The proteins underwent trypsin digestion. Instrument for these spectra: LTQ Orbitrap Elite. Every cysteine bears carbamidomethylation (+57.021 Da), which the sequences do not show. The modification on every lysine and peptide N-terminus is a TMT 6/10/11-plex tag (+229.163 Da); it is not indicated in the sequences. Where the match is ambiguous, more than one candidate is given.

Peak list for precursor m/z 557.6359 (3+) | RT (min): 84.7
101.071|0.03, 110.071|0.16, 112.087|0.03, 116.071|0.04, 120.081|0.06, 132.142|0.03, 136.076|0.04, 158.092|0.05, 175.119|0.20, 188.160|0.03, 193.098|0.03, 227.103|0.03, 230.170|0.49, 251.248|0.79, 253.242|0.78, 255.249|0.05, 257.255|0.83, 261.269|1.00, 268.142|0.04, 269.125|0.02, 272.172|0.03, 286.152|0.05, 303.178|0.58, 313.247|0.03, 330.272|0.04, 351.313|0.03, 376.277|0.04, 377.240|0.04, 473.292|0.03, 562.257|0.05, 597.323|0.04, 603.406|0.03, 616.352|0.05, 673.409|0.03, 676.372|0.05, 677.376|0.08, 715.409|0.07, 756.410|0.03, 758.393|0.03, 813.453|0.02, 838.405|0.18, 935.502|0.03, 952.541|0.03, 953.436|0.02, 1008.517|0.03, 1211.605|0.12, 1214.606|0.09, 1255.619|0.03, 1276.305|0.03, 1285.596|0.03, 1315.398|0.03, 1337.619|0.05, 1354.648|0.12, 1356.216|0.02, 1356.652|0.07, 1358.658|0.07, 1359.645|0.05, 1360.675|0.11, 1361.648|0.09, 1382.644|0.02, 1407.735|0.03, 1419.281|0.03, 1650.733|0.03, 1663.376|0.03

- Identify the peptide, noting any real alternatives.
  MKDYLGSDQR (99%)

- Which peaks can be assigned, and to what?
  [(175.12, "y1+"), (303.18, "y2+"), (562.26, "y5+"), (838.41, "y7+"), (953.44, "y8+"), (158.09, "y1-NH3+"), (286.15, "y2-NH3+"), (101.07, "imm(Q)"), (112.09, "imm(R-NH3)"), (136.08, "imm(Y)"), (230.17, "tag ion")]

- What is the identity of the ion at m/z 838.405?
  At m/z 838.405: y7+, corresponding to the last 7 residues (YLGSDQR), charge 1+.

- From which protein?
  26S proteasome regulatory subunit 7 (MGAL_10B022921, A0A8B6D816), residues 1 to 10.

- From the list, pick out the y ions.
  y1, y2, y5, y7 and y8.